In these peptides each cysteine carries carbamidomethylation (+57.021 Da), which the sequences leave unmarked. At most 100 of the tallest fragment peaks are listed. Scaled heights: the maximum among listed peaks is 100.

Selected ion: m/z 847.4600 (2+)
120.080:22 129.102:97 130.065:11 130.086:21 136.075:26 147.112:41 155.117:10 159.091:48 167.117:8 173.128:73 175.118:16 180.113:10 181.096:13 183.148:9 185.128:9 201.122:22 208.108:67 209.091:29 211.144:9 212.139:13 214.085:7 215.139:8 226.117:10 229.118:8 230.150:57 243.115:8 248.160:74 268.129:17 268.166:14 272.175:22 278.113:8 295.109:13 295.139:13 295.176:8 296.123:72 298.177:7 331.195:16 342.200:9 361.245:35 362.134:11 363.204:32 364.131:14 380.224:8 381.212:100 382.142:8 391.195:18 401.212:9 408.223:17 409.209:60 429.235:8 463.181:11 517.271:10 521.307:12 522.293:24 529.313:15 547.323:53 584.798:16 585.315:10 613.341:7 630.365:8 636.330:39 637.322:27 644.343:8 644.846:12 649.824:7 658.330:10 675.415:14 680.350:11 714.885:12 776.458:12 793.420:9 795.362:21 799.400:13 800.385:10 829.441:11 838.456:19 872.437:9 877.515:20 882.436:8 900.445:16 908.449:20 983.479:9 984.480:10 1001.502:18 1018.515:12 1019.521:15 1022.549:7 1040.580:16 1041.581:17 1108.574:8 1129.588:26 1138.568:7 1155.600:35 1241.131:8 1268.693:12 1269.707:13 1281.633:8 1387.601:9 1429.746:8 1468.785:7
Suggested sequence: QPSLLDYTTKWLTK, probability 0.99
Modified residues: none | Elemental formula: C79H124N18O23 | Precursor mass error: -1.9 ppm | Backbone bonds with an ion: 11 of 13 | Neutral mass: 1692.905 Da | Order not fixed by the main ion series: Q1-P2, S3-L4
Marked peaks:
m/z 129.102: y1-H2O+
m/z 248.160: y2+
m/z 173.128: int SL-CO
m/z 296.123: b3-NH3+
m/z 208.108: b2-H2O+
m/z 409.209: b4-NH3+
m/z 230.150: y2-H2O+
m/z 547.323: y4+
m/z 159.091: immonium W
m/z 147.112: y1+
m/z 636.330: b6-H2O+
m/z 1155.600: y9+
m/z 361.245: y3+
m/z 209.091: b2-NH3+
m/z 637.322: b6-NH3+
m/z 1129.588: b10-H2O+
m/z 136.075: immonium Y
m/z 522.293: b5-NH3+
m/z 201.122: int SL
m/z 130.086: y1-NH3+
m/z 877.515: y7+
m/z 838.456: prec-H2O++
m/z 1001.502: b9-H2O+
m/z 408.223: b4-H2O+
m/z 1041.581: y8+ isotope
m/z 1040.580: y8+
m/z 900.445: b8-H2O+
m/z 331.195: int TTK
m/z 1019.521: b9+
m/z 529.313: y4-H2O+
m/z 675.415: y5+
m/z 799.400: b7-H2O+
m/z 295.139: b3-H2O+
m/z 1269.707: y10+ isotope
m/z 1268.693: y10+
m/z 776.458: y6+
m/z 521.307: b5-H2O+
m/z 714.885: b12-H2O++
m/z 226.117: b2+
m/z 658.330: b11-H2O++
m/z 800.385: b7-NH3+
m/z 342.200: int LLD
m/z 429.235: int SLLD
m/z 215.139: int LT
m/z 229.118: int LD
m/z 1429.746: b12-NH3+
m/z 298.177: int PSL
m/z 1138.568: y9-NH3+
m/z 1468.785: y12+
m/z 1022.549: y8-H2O+

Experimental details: Fragmentation = HCD. Origin: chemical peptide synthesis.